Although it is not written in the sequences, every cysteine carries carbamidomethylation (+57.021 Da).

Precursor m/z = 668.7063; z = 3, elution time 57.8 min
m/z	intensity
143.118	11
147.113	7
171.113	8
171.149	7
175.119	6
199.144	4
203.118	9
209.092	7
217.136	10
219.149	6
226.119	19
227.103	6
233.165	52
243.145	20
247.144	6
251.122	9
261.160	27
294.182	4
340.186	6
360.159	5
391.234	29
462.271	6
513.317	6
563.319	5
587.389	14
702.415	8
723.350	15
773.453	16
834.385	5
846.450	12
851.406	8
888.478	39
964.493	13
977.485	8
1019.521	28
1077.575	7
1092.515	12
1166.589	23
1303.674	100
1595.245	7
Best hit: IFVVNKPEILQCTAPFK
Conf.: near certain
Next best: none
Molecular formula: C94H150N22O24S
Calculated monoisotopic mass: 2003.0914 Da
Intensity explained: 58%
Bond coverage: 11 of 16
Neutral mass: 2003.097 Da
Explained peaks: 147.113: y1; 171.149: int(VV-CO); 199.144: int(VV); 209.092: int(PE-H2O); 219.149: int(FV-CO); 227.103: int(PE); 233.165: a2; 243.145: int(NK); 247.144: int(FV); 261.160: b2; 294.182: y2; 340.186: int(PEI); 391.234: y3; 462.271: y4; 563.319: y5; 723.350: y6; 834.385: y7-NH3; 851.406: y7; 964.493: y8; 1077.575: y9; 1303.674: y11

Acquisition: Derived from Schistosoma mansoni. Sample details: material: esophageal fragment; time: adult, 45 days after mouse infection. Digested with trypsin.